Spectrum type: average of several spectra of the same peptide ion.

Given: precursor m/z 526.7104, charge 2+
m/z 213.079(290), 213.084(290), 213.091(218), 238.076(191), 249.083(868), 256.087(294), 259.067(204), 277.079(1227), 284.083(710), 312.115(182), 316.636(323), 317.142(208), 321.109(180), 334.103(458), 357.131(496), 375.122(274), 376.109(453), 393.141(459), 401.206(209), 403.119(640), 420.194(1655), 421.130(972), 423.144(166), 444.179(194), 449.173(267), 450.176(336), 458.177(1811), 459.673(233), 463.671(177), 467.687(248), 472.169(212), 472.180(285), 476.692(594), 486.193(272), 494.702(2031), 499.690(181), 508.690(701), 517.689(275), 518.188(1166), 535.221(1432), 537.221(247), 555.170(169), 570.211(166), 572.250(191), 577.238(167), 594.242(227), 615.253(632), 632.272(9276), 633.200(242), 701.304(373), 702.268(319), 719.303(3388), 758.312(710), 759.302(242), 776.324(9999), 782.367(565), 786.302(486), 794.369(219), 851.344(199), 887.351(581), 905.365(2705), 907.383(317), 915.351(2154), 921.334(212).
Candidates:
1. M(+15.99)EGSPDMNR, probability 99%
Mods: oxidation on M1
Formula: C39H65N13O17S2
Calculated monoisotopic mass: 1051.4063 Da
Share of listed intensity explained: 75%
Cleavages seen: 6 of 8
Residues whose order the peaks leave open: M7-R9
What each peak is:
y3 420.19
y4 535.22
y5 632.27
y5^2 316.64
y6 719.30
y7 776.32
y8 905.37
b2 277.08
b3 334.10
b4 421.13
b5 518.19
b6 633.20
y5-17 615.25
y6-18 701.30
y6-17 702.27
y7-18 758.31
y7-17 759.30
y8-18 887.35
y8-18^2 444.18
b2-64 213.08
b2-18 259.07
b4-64 357.13
b4-18 403.12
a2 249.08
a4 393.14
p-64^2 494.70
p-18^2 517.69
y5^2+i 317.14

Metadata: The sample originates from Zea mays. Note that fragmentation was by CID.